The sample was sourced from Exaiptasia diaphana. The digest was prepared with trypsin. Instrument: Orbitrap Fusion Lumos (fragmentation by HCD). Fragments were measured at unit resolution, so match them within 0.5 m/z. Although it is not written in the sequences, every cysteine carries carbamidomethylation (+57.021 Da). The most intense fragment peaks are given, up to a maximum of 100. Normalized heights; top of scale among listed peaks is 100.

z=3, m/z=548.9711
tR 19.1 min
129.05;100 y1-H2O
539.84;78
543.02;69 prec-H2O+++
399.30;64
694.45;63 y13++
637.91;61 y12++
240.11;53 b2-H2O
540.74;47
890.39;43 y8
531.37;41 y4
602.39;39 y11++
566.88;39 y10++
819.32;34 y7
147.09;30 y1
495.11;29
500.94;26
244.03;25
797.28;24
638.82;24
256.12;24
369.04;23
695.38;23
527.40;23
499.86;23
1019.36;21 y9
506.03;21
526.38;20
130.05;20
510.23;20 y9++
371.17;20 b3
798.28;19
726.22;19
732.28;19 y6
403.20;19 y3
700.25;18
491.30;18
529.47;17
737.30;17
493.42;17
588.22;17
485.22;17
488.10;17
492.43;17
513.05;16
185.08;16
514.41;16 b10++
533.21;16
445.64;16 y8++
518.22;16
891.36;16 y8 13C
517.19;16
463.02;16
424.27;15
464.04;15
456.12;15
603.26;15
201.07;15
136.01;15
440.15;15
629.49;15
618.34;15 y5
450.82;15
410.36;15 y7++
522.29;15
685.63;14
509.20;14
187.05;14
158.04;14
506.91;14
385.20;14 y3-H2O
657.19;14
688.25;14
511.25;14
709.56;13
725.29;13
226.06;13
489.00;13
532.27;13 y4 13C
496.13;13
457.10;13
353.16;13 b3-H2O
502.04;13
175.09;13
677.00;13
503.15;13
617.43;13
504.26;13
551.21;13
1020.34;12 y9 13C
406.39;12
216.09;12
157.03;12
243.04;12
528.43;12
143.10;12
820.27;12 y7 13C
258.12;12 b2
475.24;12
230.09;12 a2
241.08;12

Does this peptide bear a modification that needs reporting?
No, there is none to report.

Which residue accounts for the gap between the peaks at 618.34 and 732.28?
A difference of 113.94 is observed; it matches asparagine (N), residue mass 114.04.

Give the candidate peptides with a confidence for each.
1) EKIAALEASNSQQKK (confidence 0.99)

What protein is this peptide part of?
Uncharacterized protein (A0A913WWE5), residues 980 to 994.

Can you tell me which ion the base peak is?
Assignment for m/z 129.05: y1-H2O, i.e. the last residue (K), charge 1+ after loss of water.

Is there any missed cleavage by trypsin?
Number missed: 2, directly after K2 and K14.